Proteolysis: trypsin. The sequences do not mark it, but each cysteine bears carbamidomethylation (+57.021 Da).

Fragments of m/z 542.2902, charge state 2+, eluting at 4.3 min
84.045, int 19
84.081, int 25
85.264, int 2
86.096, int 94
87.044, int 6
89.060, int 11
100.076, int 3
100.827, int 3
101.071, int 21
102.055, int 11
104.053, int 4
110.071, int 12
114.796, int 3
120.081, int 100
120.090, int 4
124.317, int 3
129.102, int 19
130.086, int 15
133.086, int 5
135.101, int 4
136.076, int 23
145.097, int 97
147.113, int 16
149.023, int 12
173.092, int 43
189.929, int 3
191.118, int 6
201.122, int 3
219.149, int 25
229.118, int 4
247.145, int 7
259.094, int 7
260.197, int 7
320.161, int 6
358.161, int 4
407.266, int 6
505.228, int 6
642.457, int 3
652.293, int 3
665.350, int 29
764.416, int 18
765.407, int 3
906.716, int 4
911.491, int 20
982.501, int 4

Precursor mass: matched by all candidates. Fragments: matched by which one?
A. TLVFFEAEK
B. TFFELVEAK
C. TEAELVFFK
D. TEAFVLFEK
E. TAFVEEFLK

Answer: E

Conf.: 0.99
Marked peaks: 120.081 = immonium F, 145.097 = a2, 86.096 = immonium L/I, 173.092 = b2, 665.350 = y5, 84.081 = immonium K-NH3, 219.149 = int FV-CO, 911.491 = y7, 84.045 = immonium E-H2O, 129.102 = y1-H2O, 764.416 = y6, 147.113 = y1, 130.086 = y1-NH3, 102.055 = immonium E, 259.094 = int EE, 247.145 = int FV, 260.197 = y2, 505.228 = int FVEE, 320.161 = b3, 407.266 = y3, 229.118 = int VE, 358.161 = int VEE, 201.122 = int VE-CO